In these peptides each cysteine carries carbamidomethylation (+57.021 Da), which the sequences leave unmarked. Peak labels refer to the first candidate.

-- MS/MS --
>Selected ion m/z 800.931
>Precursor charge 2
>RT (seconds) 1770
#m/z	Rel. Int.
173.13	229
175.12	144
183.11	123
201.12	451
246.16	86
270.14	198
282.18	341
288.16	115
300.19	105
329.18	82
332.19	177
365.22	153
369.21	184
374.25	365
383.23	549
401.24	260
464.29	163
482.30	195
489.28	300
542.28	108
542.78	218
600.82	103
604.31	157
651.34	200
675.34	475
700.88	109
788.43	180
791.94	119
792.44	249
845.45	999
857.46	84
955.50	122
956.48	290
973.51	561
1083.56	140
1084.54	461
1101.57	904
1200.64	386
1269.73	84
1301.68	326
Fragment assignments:
y1: 175.12
y2: 246.16
y3: 374.25
y4: 489.28
y5: 604.31
y6: 675.34
y7: 788.43
y8: 845.45
y9: 973.51
y10: 1101.57
y11: 1200.64
y11++: 600.82
y12: 1301.68
y12++: 651.34
y13++: 700.88
b2: 201.12
b3: 300.19
b4: 401.24
y9-H2O: 955.50
y9-NH3: 956.48
y10-H2O: 1083.56
y10-NH3: 1084.54
y10-H2O++: 542.28
y10-NH3++: 542.78
b2-H2O: 183.11
b3-H2O: 282.18
b4-H2O: 383.23
b5-H2O: 482.30
a2: 173.13
int(SVT-H2O): 270.14
int(SVT): 288.16
int(TVQ): 329.18
Possible identities:
#1 LSVTVQQGIADDKAR (probable)
Modified residues: none
Monoisotopic mass: 1599.8580 Da
Intensity explained: 88%
Species: Frankia alni
Precursor neutral mass: 1599.847 Da

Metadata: Origin (species): Frankia alni ACN14a. Protease for the digest: trypsin. What were the spectra measured on? Q Exactive.